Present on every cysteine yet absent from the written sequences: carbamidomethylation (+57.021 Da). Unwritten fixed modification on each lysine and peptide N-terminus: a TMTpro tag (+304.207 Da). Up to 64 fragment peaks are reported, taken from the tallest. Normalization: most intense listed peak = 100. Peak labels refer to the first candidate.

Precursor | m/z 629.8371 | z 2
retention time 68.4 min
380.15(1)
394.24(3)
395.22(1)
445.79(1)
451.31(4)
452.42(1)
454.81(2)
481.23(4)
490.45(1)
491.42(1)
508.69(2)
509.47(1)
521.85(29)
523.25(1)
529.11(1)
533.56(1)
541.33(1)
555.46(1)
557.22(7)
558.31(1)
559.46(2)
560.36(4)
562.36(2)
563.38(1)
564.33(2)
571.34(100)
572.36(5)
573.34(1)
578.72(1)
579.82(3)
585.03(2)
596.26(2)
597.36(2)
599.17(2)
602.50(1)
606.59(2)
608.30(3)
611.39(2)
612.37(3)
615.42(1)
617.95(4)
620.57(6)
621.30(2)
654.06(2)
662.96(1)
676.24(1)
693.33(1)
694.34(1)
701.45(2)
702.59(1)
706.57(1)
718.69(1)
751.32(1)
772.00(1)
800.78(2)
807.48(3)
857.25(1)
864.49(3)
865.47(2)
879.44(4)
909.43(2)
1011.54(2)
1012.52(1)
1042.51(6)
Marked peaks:
- b3-NH3 or b7^2, 571.34
- b6^2, 521.85
- b6, 1042.51
- a3, 560.36
- b5, 879.44
Candidates, best first:
1. ADPYQYVV (confidence 90%)
PTMs: only the fixed ones
Precursor error: +2.4 ppm
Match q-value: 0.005
Protein: Palmitoyltransferase ZDHHC3 (ZDHHC3, Q9NYG2)
Taxon: Homo sapiens

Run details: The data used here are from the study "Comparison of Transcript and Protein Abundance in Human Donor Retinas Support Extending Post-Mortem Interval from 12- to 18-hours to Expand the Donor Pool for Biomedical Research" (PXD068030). Source organism: Homo sapiens. Experimental condition: material: retina (macular punch inferior to fovea); mixed in multiplex: post-mortem interval 12 h and 18 h, 7 donors; fraction: high pH fraction 20% acetonitrile. Proteolysis was carried out with trypsin. Measured on Orbitrap Eclipse (CID). Fragment masses are of low resolution, good to about 0.5 m/z.